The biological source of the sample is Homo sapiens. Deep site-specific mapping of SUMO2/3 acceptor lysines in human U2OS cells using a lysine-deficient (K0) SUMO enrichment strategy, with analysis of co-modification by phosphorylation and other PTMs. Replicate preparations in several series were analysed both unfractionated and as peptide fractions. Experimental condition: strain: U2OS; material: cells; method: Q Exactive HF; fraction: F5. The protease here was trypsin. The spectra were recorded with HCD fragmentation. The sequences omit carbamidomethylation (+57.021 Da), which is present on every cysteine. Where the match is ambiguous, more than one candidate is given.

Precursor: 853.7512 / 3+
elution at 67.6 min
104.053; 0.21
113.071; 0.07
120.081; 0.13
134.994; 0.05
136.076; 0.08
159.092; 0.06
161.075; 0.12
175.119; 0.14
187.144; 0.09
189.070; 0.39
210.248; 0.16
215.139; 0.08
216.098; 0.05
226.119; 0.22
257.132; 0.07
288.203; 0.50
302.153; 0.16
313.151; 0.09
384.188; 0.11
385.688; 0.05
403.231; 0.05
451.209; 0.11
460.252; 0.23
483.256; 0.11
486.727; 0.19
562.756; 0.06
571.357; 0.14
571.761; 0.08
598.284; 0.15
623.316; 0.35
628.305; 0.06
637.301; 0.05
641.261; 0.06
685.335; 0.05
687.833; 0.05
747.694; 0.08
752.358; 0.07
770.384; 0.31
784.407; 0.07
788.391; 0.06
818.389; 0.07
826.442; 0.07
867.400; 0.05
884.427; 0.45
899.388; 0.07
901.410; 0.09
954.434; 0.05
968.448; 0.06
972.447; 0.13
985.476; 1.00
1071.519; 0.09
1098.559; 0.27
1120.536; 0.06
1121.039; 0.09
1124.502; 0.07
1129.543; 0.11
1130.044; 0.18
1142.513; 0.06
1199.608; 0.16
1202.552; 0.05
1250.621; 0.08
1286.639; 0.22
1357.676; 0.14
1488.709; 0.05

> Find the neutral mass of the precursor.
It is 2558.232 Da, since (m/z − 1.00728) × 3 gives that value.

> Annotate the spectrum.
104.053 Imm-M; 120.081 Imm-F; 136.076 Imm-Y; 161.075 a_2; 175.119 y_1; 187.144 internal TL-CO; 189.070 b_2; 215.139 internal TL; 216.098 internal QS; 226.119 internal PQ; 288.203 y_2; 302.153 b_3; 313.151 internal PQS; 384.188 internal PQSA; 403.231 y_3; 460.252 y_4; 483.256 internal PQSAV; 598.284 internal PQSAVD; 623.316 y_5; 685.335 b_7; 770.384 y_6; 784.407 b_8; 867.400 y_7-NH3; 884.427 y_7; 968.448 y_8-NH3; 985.476 y_8; 1071.519 b_11; 1098.559 y_9; 1120.536 y_21-H2O^2+; 1121.039 y_21-NH3^2+; 1129.543 y_21^2+; 1130.044 y_21^2+ isotope; 1199.608 y_10; 1202.552 b_12; 1286.639 y_11; 1357.676 y_12; 1488.709 y_13

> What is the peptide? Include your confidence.
GMIPQSAVDTAMASTLTNFYGDLR, probability 0.99

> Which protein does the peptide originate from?
StAR-related lipid transfer protein 4 (STARD4, Q96DR4), residues 179 to 202.

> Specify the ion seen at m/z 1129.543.
The peak at m/z 1129.543 is assigned to y_21^2+, which represents the last 21 residues (PQSAVDTAMASTLTNFYGDLR), charge 2+.